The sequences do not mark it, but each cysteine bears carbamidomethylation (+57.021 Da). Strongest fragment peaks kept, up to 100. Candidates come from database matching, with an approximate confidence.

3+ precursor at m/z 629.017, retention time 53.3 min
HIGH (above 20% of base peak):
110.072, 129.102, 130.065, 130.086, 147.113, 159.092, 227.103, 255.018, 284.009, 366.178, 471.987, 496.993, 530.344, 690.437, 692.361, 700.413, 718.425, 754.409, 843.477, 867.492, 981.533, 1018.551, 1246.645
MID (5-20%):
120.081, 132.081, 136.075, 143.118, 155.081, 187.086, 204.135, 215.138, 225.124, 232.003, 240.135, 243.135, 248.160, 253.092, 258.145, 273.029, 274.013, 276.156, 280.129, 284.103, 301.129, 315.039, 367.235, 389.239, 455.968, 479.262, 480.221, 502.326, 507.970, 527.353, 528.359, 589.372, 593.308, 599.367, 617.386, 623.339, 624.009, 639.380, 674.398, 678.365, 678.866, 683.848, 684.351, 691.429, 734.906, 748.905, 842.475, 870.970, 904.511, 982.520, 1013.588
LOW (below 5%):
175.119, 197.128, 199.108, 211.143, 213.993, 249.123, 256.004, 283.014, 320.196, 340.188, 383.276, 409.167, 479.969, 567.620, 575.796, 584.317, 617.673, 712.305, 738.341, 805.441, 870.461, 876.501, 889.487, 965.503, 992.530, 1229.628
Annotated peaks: 159.092: Imm-W, 718.425: b6, 981.533: y8, 692.361: b11++, 700.413: b6-H2O, 129.102: y1-H2O, 147.113: y1, 754.409: y6, 1246.645: b10, 130.086: y1-NH3, 110.072: Imm-H, 1018.551: b8, 867.492: y7, 366.178: int. LDH, 530.344: b4, 389.239: y3, 639.380: y5, 258.145: y2-H2O, 120.081: Imm-F, 215.138: int. IE-CO, 904.511: b7, 617.386: b5, 276.156: y2, 599.367: b5-H2O, 748.905: b12++, 480.221: int. NLDH, 502.326: y4, 253.092: int. DH, 623.339: p-NH3+++, 225.124: int. IE-H2O, 684.351: b11-NH3++ isotope, 243.135: int. IE, 683.848: b11-NH3++, 479.262: int. LDHI, 301.129: int. WN, 320.196: y5++, 805.441: b13++, 584.317: y9++, 575.796: y9-NH3++, 383.276: b3, 1229.628: b10-NH3
Best match: RILFSTWNLDHIIEK (prob. 99%)
Mods: none
Chemical formula: C88H137N23O23
Matched intensity: 58%
Order not fixed by the main ion series: R1-L3

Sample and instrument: Sample species: Homo sapiens. How were the ions fragmented? By HCD.